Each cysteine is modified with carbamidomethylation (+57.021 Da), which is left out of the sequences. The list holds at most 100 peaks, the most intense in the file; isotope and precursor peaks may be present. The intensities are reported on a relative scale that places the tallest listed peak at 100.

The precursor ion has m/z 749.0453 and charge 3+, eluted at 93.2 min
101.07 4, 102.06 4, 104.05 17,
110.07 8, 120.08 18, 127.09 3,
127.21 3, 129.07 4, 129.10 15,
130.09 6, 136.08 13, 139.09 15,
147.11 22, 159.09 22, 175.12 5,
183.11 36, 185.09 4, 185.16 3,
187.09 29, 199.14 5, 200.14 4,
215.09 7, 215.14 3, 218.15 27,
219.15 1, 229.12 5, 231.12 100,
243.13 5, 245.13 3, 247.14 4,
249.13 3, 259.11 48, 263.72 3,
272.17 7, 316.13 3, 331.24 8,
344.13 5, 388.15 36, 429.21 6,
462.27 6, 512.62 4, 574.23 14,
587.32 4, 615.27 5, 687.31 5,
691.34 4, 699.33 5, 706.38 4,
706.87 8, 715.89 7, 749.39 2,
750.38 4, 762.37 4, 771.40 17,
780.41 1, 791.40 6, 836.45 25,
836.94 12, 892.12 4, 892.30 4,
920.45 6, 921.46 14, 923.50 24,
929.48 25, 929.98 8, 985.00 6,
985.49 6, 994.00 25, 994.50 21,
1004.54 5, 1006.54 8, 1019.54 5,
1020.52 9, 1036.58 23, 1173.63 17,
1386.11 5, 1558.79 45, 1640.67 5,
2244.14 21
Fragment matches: 231.12 (a2), 259.11 (b2), 1558.79 (y13), 388.15 (b3), 218.15 (y2), 929.48 (y15^2), 836.45 (y14^2), 994.00 (y16^2), 923.50 (y8), 1036.58 (y9), 159.09 (W immonium), 147.11 (y1), 120.08 (F immonium), 1173.63 (y10), 104.05 (M immonium), 771.40 (y13-NH3^2), 129.10 (y1-H2O), 574.23 (b4), 706.87 (y12-NH3^2), 929.98 (y15^2 M+1), 110.07 (H immonium), 331.24 (y3), 985.00 (y16-H2O^2), 429.21 (internal EWI), 462.27 (y4), 130.09 (y1-NH3), 985.49 (y16-NH3^2), 243.13 (internal IE), 687.31 (b5), 1019.54 (y9-NH3), 200.14 (y2-H2O), 102.06 (E immonium), 706.38 (y12-H2O^2), 587.32 (y10^2), 101.07 (Q immonium), 245.13 (internal LM), 215.14 (internal IE-CO), 219.15 (y2 M+1)
Possible sequences: {"[+26.0157]-TMEWIEQQHLNSFLMIAK": 0.85}
Monoisotopic mass: 2244.1071 Da
Mass error: +3.1 ppm
Cleavages seen: 11 of 17
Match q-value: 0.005
Protein match: Cytosol aminopeptidase (S-Lap3, Q961W5)
Protein positions: 248-265
Species: Drosophila melanogaster
Measured neutral mass: 2244.114 Da
Order taken from the database: T1-M2, E6-Q8, N11-L14

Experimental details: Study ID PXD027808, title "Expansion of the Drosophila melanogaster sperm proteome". The sample was sourced from Drosophila melanogaster. Proteolytic enzyme: trypsin. The data come from Q Exactive.